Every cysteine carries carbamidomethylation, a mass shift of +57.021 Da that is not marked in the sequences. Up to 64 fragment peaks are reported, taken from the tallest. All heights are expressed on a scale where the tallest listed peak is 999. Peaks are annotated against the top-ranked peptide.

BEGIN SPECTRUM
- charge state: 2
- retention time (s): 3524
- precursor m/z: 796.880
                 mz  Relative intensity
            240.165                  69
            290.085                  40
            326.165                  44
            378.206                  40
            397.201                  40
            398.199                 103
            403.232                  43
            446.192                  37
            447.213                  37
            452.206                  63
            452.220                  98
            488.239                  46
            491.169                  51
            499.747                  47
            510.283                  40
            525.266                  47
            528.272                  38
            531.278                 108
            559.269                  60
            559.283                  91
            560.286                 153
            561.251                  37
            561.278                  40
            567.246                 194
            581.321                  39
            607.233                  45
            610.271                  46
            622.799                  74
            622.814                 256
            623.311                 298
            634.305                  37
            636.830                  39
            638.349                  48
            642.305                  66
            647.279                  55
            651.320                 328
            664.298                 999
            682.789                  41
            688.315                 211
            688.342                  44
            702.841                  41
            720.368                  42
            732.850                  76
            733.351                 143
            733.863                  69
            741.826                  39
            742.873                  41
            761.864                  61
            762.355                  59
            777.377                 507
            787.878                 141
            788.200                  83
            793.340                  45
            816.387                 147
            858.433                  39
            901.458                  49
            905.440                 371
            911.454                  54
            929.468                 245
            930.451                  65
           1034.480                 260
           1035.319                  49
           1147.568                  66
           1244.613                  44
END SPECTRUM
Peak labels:
664.298	y5
777.377	y6
905.440	y7
651.320	y11²⁺
623.311	y10²⁺ iso1
1034.480	y8
622.814	y10²⁺
929.468	b9
688.315	b7
567.246	y4
816.387	b8
787.878	precursor-H2O²⁺
452.220	y3
559.283	b6
732.850	y12²⁺
1147.568	y9
647.279	y5-NH3
911.454	b9-H2O
326.165	int(LPD)
1244.613	y10
397.201	int(GPIE)
581.321	int(PIEQL)
446.192	b5
Match: AGYGPIEQLPDYNR (prob. 99%)
Modifications: none
Chemical formula: C71H105N19O23
Explained intensity: 66%
Bond coverage: 10 of 13
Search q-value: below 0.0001
Termini: one end was not made by the enzyme
Order not shown by the fragments: A1-G2, Y12-R14

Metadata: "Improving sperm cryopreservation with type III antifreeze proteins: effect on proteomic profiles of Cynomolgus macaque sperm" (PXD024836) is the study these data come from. Sample details: organism: Macaca fascicularis; material: sperm. Digestion protease: trypsin. Instrument for these spectra: timsTOF Pro.